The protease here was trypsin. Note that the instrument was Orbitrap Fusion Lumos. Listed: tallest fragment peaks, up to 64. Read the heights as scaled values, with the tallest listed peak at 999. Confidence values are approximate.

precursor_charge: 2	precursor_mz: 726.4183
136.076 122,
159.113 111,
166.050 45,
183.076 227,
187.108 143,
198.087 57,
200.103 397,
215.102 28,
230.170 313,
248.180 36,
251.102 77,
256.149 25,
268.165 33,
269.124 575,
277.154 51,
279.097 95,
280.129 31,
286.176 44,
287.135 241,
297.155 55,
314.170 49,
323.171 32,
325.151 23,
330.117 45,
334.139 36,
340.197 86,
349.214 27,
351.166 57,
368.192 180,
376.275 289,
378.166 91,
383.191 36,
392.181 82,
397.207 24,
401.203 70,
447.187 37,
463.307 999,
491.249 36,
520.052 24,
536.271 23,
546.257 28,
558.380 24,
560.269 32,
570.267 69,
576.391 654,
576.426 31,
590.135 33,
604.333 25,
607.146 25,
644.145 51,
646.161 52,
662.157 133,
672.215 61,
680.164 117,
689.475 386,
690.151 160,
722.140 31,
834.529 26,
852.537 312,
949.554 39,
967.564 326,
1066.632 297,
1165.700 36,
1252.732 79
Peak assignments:
136.08	Imm-Y
159.11	int(SV-CO)
183.08	b2-NH3
187.11	int(SV)
200.10	b2
215.10	int(VD)
230.17	tag ion
251.10	int(DY-CO)
268.17	int(SVV-H2O)
269.12	b3-H2O
277.15	int(YL)
279.10	int(DY)
286.18	int(SVV)
287.14	b3
314.17	int(VVD)
368.19	b4-H2O
376.28	y1
378.17	int(VDY)
392.18	int(DYL)
401.20	int(SVVD)
463.31	y2
491.25	int(VDYL)
558.38	y3-H2O
576.39	y3
689.48	y4
834.53	y5-H2O
852.54	y5
949.55	y6-H2O
967.56	y6
1066.63	y7
1165.70	y8
1252.73	y9
First choice: AQSVVDYLISK[TMT6plex]
Estimated probability: 0.99
PTMs: a TMT 6/10/11-plex tag on K11
Calculated mass: 1450.8234 Da
Matched intensity: 81%
Cleavages seen: 9 of 10
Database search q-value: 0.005
Measured neutral mass: 1450.822 Da